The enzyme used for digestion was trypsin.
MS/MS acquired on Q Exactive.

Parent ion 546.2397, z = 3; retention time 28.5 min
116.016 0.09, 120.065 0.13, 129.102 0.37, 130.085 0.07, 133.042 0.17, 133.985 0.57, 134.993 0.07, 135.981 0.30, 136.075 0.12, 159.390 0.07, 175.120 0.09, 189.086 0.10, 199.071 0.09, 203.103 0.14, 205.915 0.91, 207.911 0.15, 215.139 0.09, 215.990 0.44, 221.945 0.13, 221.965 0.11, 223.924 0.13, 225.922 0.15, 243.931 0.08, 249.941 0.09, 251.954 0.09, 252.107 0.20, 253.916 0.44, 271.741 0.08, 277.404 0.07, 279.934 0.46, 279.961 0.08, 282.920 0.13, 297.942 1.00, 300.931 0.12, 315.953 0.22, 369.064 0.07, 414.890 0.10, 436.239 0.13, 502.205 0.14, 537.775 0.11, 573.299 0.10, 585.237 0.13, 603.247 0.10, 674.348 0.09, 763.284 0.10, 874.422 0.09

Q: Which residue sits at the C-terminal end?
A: Threonine [T].

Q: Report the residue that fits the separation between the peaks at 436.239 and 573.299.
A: They sit 137.060 apart, and that matches histidine (H) (residue mass 137.059).

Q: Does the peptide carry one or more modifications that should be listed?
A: Modified: yes (carbamidomethylation on C6).

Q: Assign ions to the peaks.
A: 252.107 = b2, 133.042 = C(cam) immonium, 502.205 = b4, 585.237 = b5-H2O, 436.239 = y4, 120.065 = y1, 136.075 = Y immonium, 573.299 = y5, 763.284 = b6, 603.247 = b5, 189.086 = y2-H2O, 874.422 = y8, 674.348 = y6

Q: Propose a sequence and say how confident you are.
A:
* HNSYTC[Carbamidomethyl]EATHKTST, probability 0.99

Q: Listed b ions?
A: b2, b4, b5 and b6.

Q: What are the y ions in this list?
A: y1, y4, y5, y6 and y8.